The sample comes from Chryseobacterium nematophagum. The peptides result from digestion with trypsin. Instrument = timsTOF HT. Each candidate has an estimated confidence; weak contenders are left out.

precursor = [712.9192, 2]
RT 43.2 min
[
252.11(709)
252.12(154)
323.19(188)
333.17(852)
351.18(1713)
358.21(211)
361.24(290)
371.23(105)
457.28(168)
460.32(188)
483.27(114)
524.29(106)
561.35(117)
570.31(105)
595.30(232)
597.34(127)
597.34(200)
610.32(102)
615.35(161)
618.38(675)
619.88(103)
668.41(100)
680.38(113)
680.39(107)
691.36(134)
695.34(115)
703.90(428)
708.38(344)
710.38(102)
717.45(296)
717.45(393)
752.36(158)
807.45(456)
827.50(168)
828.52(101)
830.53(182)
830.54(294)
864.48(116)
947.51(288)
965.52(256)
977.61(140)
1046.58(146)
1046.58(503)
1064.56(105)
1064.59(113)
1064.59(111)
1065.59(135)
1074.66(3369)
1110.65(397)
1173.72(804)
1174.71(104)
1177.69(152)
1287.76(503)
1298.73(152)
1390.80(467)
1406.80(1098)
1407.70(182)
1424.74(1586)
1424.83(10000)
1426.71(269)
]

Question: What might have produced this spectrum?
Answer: HNVPFIVGTVLTK
Confidence: high, 99%

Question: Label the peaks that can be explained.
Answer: b2 = 252.11 | a3 = 323.19 | b3-H2O = 333.17 | b3 = 351.18 | y3 = 361.24 | int. IVGT = 371.23 | int. VPFI = 457.28 | y4 = 460.32 | b9 2+ = 483.27 | b10-NH3 2+ = 524.29 | y5 = 561.35 | b5 = 595.30 | y6 = 618.38 | a6 = 680.39 | b6-NH3 = 691.36 | precursor-H2O 2+ = 703.90 | b6 = 708.38 | y7 = 717.45 | b7 = 807.45 | y8 = 830.54 | b8 = 864.48 | b9-H2O = 947.51 | b9 = 965.52 | y9 = 977.61 | b10-H2O = 1046.58 | b10 = 1064.59 | b10 13C = 1065.59 | y10 = 1074.66 | y11 = 1173.72 | b11 = 1177.69 | y12 = 1287.76 | precursor = 1424.83

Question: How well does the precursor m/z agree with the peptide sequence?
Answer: Calculated m/z: 712.9166; error: +3.6 ppm.

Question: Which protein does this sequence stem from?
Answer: Radical SAM protein (D1631_17710, A0A3M7TL21), residues 255 to 267 (shared; other genes: 1).

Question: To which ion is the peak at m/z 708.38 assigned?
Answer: At m/z 708.38 the ion is b6, which denotes the first 6 residues (HNVPFI), charge 1+.

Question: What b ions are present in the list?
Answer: b2, b3, b5, b6, b7, b8, b9, b10 and b11.